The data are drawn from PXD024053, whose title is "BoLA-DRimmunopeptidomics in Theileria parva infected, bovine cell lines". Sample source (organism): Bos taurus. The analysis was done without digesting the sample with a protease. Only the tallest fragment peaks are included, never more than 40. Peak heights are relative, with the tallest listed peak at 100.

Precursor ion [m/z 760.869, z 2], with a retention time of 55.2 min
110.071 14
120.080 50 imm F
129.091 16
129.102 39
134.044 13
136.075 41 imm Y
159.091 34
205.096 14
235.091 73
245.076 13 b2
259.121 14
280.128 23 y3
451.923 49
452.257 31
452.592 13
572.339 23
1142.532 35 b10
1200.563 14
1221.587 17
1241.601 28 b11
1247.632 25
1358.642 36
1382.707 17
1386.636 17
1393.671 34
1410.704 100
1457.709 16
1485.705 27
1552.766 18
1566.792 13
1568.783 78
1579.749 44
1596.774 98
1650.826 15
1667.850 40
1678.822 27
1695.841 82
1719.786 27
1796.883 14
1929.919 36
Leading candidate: EDYYVSKSAVVFGG, 0.60